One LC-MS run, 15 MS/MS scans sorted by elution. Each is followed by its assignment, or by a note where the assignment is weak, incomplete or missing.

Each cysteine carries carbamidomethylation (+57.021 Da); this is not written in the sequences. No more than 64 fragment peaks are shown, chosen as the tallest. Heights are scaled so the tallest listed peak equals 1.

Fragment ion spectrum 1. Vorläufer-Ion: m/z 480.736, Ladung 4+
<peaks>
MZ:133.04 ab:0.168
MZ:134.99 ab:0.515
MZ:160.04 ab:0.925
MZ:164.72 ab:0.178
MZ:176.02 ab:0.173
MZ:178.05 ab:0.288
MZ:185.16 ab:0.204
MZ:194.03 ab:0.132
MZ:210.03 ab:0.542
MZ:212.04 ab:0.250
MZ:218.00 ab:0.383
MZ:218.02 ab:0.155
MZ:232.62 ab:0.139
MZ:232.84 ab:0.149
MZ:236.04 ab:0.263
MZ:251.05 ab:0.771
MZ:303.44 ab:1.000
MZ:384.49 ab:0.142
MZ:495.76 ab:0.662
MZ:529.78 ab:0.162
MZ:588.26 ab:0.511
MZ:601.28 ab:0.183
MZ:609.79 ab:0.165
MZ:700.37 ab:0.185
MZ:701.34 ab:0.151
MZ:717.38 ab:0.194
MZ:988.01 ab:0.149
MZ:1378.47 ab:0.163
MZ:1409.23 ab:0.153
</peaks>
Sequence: KSNEELCNNLNYRHK as its M+1 isotope 0.90
Backbone bonds with an ion: 4 of 14
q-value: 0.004
Fragment annotation: 133.04 is imm(C(cam)) | 529.78 is y8²⁺ | 588.26 is b5 | 601.28 is y9-NH3²⁺ | 609.79 is y9²⁺ | 701.34 is b6 | 717.38 is y5

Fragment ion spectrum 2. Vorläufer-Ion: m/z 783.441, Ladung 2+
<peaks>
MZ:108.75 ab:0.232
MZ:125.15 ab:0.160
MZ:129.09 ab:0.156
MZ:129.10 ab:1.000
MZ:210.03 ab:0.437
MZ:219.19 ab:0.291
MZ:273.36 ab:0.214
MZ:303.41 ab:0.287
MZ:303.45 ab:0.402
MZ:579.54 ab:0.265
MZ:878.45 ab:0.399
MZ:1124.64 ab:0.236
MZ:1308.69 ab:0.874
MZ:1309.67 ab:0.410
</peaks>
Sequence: KKPSFVSAGTNTVTK as its M+1 isotope 0.60
Fragment annotation: 129.10 is y1-H2O | 878.45 is y9 | 1308.69 is y13

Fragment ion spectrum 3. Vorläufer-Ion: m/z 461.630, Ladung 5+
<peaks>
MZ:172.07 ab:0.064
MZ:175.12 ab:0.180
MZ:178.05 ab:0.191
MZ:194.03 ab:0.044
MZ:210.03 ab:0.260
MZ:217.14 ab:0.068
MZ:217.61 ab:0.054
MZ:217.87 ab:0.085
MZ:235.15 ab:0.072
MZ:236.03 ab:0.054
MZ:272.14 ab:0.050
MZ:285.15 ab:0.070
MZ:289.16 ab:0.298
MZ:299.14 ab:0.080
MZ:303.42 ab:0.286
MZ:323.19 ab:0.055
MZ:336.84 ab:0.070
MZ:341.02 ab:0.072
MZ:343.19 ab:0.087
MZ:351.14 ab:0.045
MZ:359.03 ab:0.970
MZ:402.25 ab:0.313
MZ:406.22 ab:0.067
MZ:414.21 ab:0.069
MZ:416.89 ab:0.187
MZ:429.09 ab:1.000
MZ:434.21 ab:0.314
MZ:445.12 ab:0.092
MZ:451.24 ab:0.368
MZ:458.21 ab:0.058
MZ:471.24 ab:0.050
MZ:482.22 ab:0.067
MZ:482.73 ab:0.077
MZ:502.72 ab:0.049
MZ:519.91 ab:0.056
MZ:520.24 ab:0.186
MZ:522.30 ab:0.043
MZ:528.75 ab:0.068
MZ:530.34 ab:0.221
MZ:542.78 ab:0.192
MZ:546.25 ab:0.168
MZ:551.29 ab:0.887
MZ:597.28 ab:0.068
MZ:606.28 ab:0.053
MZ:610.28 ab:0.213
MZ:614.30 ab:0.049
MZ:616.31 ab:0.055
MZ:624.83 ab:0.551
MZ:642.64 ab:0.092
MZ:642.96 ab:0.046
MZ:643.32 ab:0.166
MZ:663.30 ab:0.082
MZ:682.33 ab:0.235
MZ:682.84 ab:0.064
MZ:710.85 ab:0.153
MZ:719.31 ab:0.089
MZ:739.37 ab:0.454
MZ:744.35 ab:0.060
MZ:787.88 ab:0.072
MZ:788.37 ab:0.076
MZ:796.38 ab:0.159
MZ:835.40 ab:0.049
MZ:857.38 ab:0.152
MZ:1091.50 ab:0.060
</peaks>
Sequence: VPDEGVFSFKTCAAASAYLNR as its M+1 isotope 0.55
Fragment annotation: 175.12 is y1 | 272.14 is y2-NH3 | 289.16 is y2 | 402.25 is y3 | 597.28 is b6 | 744.35 is b7

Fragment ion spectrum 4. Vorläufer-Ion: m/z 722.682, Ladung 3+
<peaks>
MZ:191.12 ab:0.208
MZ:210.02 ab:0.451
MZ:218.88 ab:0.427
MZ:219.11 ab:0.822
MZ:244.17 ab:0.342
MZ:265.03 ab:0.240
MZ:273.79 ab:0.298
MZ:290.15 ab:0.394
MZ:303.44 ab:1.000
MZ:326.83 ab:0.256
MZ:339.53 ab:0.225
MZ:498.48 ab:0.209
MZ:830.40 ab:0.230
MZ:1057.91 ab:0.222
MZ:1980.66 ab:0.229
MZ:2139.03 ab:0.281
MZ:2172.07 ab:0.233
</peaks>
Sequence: FAAITTDEDGAASSKEEPTPK as its M+1 isotope 0.60
Fragment annotation: 191.12 is a2 | 219.11 is b2 | 244.17 is y2 | 290.15 is b3

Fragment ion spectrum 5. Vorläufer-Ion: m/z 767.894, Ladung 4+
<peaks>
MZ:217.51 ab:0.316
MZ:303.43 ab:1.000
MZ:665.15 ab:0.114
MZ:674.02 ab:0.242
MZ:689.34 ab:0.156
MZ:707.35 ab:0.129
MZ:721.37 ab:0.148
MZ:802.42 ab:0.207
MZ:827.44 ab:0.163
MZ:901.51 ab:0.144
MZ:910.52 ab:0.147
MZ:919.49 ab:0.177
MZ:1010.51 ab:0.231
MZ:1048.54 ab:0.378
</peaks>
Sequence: EQLQHALVEPGPDLVVCDEGHLLKNEK as its M+1 isotope 0.60
Fragment annotation: 674.02 is y18³⁺ | 689.34 is b6-H2O | 707.35 is b6 | 721.37 is y12²⁺ | 802.42 is b7-H2O | 827.44 is y14²⁺ | 901.51 is b8-H2O | 919.49 is b8 | 1010.51 is y18²⁺ | 1048.54 is b9

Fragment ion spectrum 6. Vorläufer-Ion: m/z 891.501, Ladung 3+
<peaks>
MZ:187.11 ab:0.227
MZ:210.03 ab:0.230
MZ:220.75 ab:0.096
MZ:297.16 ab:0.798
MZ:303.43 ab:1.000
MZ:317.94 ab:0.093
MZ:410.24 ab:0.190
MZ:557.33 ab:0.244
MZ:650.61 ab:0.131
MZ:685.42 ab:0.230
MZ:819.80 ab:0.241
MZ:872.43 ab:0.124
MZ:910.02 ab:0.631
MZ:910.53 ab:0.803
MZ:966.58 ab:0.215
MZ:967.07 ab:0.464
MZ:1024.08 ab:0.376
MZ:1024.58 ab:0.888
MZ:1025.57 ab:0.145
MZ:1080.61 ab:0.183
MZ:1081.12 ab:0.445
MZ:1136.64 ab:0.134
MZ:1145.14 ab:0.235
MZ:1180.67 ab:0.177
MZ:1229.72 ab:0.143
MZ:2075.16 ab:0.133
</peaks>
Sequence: DVPAQIDLPVTQRQPLVDKPAEIK as its M+2 isotope 0.50 or DVPAQ(deam)IDLPVTQRQPLVDKPAEIK as its M+1 isotope 0.30
A deamidated peptide is hard to tell from a heavier isotope of the unmodified one.
Fragment annotation for the first candidate: 187.11 is a2 | 297.16 is int. PAQ | 410.24 is int. PAQI | 557.33 is y5 | 685.42 is y6 | 910.02 is y16²⁺ | 910.53 is y16²⁺ 13C | 1024.08 is y18²⁺ | 1024.58 is y18²⁺ 13C

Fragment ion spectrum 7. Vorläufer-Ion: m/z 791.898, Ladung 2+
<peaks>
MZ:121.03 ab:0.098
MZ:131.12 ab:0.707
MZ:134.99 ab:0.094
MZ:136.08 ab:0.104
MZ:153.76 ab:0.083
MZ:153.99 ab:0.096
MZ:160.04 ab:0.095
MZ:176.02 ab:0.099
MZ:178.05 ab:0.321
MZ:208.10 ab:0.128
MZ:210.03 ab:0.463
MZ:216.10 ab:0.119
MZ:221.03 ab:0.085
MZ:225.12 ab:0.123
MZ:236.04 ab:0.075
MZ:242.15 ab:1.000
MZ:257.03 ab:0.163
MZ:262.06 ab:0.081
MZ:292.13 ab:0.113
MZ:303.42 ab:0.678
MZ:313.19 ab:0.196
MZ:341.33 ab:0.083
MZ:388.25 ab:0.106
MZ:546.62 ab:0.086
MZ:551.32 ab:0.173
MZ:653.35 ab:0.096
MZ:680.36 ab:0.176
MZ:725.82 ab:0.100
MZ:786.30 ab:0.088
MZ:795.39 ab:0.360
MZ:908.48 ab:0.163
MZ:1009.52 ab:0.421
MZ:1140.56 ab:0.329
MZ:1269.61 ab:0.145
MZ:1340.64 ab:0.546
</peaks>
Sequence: LQAEMTLDEYQIK as its M+1 isotope 0.99
Backbone bonds with an ion: 9 of 12
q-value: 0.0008
Fragment annotation: 136.08 is imm(Y) | 225.12 is b2-NH3 | 242.15 is b2 | 292.13 is int. YQ | 313.19 is b3 | 388.25 is y3 | 551.32 is y4 | 680.36 is y5 | 795.39 is y6 | 908.48 is y7 | 1009.52 is y8 | 1140.56 is y9 | 1269.61 is y10 | 1340.64 is y11

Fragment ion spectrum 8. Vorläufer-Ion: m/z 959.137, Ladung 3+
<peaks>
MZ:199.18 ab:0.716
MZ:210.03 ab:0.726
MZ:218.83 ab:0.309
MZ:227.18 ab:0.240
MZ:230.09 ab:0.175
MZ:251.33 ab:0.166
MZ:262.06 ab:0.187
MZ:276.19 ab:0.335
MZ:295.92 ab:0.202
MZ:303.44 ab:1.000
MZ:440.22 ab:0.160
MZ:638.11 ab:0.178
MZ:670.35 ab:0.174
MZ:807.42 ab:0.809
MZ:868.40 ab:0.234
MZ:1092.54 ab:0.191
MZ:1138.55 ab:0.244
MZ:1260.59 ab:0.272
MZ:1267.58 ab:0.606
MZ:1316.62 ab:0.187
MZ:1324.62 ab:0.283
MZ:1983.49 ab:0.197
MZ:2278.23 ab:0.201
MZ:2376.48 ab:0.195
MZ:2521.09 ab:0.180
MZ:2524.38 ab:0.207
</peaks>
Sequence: LLQGSFQASRENYLEGNVNVESYEK as its M+1 isotope 0.60
Fragment annotation: 199.18 is a2 | 227.18 is b2 | 868.40 is y7 | 1138.55 is y10 | 1260.59 is y22²⁺ | 1267.58 is y11 | 1324.62 is y23²⁺

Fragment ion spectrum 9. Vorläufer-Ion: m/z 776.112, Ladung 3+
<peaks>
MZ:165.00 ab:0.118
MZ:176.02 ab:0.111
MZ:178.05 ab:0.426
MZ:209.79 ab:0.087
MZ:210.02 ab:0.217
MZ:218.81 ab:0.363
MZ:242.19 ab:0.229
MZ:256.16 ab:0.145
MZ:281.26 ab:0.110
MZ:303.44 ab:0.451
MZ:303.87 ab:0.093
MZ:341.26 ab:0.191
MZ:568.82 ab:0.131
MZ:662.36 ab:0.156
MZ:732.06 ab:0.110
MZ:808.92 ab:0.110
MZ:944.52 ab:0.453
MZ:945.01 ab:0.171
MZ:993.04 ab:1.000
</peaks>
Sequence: LKVPPPINQFSQTLDKTTAVK as its M+1 isotope 0.60
Fragment annotation: 242.19 is b2 | 341.26 is b3 | 662.36 is y18³⁺ | 944.52 is y17²⁺ | 993.04 is y18²⁺

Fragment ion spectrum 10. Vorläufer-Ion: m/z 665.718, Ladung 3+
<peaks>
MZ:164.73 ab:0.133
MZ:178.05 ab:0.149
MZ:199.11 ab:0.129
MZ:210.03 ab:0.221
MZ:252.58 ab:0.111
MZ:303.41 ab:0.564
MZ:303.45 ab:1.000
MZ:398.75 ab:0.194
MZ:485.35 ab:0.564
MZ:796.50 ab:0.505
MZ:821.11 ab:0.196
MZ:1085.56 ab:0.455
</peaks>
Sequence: KAGLWETLGELPVDPKLK as its M+1 isotope 0.60
Fragment annotation: 398.75 is y7²⁺ | 485.35 is y4 | 796.50 is y7 | 1085.56 is b10

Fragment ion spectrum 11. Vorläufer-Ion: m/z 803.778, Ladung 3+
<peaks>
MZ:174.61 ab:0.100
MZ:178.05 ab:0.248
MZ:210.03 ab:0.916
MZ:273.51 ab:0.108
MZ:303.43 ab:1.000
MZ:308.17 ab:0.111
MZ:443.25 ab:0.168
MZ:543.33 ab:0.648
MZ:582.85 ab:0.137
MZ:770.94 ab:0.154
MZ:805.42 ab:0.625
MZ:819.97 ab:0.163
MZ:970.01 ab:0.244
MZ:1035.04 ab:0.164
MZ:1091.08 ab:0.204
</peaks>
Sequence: KVIENADVVLEVVDARDPLGTR as its M+1 isotope 0.60
Fragment annotation: 443.25 is y8²⁺ | 543.33 is y5 | 819.97 is y15²⁺ | 1091.08 is y20²⁺

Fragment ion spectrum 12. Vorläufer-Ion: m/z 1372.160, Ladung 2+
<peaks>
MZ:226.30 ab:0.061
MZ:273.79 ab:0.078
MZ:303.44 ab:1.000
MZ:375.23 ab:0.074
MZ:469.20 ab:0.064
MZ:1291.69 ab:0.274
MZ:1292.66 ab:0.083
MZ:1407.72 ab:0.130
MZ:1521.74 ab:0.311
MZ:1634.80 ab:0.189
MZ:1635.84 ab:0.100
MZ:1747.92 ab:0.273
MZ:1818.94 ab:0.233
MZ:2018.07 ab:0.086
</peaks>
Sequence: AMTYEEAQALIDDSTETGEIAKSLR as its M+1 isotope 0.90
Backbone bonds with an ion: 7 of 24
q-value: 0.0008
Fragment annotation: 375.23 is y3 | 1291.69 is y12 | 1521.74 is y14 | 1634.80 is y15 | 1747.92 is y16 | 1818.94 is y17 | 2018.07 is y19

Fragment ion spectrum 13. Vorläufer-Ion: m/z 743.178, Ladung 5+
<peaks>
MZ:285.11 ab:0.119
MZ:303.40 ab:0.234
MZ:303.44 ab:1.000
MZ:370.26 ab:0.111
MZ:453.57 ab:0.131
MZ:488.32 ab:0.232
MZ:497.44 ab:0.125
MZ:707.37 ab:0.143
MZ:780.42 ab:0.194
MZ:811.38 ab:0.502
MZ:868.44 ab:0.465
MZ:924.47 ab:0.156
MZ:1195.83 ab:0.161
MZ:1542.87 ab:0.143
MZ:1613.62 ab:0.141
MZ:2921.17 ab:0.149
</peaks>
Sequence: ASHHMEHTLKGSYAAILIGNLITDNDQYETIVR as its M+1 isotope 0.45 or ASHHMEHTLKGSYAAILIGN(deam)LITDNDQYETIVR 0.05
A deamidated peptide is hard to tell from a heavier isotope of the unmodified one.
Fragment annotation for the first candidate: 488.32 is y4 | 780.42 is y6 | 811.38 is b15²⁺ | 924.47 is b17²⁺

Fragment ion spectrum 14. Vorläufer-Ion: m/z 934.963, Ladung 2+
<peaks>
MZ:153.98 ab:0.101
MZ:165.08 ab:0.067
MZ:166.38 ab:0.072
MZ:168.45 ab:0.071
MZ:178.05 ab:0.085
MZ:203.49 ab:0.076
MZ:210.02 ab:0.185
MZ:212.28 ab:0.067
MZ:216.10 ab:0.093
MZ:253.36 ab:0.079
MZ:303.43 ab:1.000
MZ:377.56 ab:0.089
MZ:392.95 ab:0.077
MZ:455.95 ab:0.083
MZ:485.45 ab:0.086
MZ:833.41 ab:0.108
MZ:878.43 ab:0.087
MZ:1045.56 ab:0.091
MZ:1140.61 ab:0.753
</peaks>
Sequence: QSFSFMPPIPLDDFAR as its M+1 isotope 0.60
Fragment annotation: 216.10 is b2 | 833.41 is y7 | 1140.61 is y10

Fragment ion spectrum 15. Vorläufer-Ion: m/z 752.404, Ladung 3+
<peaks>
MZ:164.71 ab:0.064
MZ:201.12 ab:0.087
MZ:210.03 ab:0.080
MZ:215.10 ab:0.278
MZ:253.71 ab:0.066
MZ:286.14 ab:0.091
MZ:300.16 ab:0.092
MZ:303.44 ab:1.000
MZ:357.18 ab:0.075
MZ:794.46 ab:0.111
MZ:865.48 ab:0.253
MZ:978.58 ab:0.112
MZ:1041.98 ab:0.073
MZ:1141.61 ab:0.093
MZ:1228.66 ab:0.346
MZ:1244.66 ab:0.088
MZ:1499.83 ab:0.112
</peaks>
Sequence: VDIGAADLASISYLAFEAATKK as its M+1 isotope 0.90
Backbone bonds with an ion: 7 of 21
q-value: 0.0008
Fragment annotation: 201.12 is int. SI | 215.10 is b2 | 300.16 is int. ADL | 357.18 is int. DIGA | 794.46 is y7 | 865.48 is y8 | 978.58 is y9 | 1141.61 is y10 | 1228.66 is y11 | 1499.83 is y14

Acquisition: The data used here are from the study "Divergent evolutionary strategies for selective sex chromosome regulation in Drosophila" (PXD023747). Sample origin: Drosophila virilis. Recorded for this sample: treatment: FLAG-only control pull-down; extract: anti-FLAG affinity purification, on-bead tryptic digest. The proteins underwent trypsin digestion. Instrument: Q Exactive HF; fragmentation: HCD.